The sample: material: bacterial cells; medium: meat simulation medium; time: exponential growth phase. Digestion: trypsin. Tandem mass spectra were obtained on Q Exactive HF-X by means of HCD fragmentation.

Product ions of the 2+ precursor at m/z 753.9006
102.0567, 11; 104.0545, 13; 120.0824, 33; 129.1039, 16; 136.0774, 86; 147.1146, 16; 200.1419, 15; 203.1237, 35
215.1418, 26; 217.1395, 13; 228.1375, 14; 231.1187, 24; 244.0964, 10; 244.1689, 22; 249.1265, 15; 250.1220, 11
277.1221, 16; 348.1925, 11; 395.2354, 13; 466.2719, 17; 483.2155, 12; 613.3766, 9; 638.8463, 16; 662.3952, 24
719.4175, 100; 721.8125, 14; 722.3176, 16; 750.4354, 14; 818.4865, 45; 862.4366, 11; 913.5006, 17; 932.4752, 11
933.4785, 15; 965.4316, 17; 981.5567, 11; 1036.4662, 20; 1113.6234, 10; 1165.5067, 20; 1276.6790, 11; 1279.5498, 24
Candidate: MVYSLYHALNAPK, confident, 99%
Chemical formula: C70H107N17O18S | Calculated monoisotopic mass: 1505.7701 Da | Share of listed intensity explained: 35% | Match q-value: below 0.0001 | Neutral mass: 1505.787 Da
Annotation: immonium M = 104.0545; y1-H2O = 129.1039; immonium Y = 136.0774; y1 = 147.1146; a2 = 203.1237; b2 = 231.1187; y2 = 244.1689; y6 = 613.3766; y11++ = 638.8463; y7 = 750.4354; y8 = 913.5006; y10 = 1113.6234; y11 = 1276.6790
Likely co-fragmented peptide: MIDHPQQDAENYVGPVATFK (3+, m/z 754.04): y3 = 395.2354; y4 = 466.2719; y6 = 662.3952; y7 = 719.4175; y8 = 818.4865; b8 = 965.4316; y9 = 981.5567; b9 = 1036.4662; b10 = 1165.5067; b11 = 1279.5498